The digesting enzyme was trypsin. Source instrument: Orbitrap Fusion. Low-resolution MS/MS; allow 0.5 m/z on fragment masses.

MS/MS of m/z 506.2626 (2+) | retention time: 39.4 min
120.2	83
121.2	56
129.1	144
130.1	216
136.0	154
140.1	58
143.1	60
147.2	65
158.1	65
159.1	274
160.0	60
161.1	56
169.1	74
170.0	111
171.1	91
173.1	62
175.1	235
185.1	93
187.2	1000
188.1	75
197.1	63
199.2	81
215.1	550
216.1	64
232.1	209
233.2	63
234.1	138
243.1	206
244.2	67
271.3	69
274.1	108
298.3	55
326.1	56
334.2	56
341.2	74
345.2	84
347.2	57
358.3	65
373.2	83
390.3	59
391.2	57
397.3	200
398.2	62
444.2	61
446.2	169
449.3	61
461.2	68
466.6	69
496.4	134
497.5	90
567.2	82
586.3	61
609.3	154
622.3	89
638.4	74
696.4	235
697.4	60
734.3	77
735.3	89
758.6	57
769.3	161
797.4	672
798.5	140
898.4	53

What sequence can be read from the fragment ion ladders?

For precursor m/z 506.2626 and charge 2+: neutral mass 1010.511 Da.

Stepping through the y ions from the C-terminus, beginning from water plus a proton (19.018):
y1 147.2: +128.2 = K/Q
y2 234.1: +86.9 = S
y3 397.3: +163.2 = Y
y4 496.4: +99.1 = V
y5 567.2: +70.8 = A
y6 638.4: +71.2 = A
y7 769.3: +130.9 = M
y8 898.4: +129.1 = E
Subtracting the last y ion from MH+: 113.1 = L/I

Record: peptide LEMAAVYSK, matched; mass 1010.511 Da, calculated. The masses do not tell L from I or K from Q, so that choice is not read from the ladders.

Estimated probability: 99%
Peak annotations:
a2	215.1
y1-NH3	130.1
b2	243.1
y3	397.3
y7	769.3
imm(Y)	136.0
y1-H2O	129.1
y2	234.1
y4	496.4
y5	567.2
y6	638.4
y1	147.2
y3 iso1	398.2
y8	898.4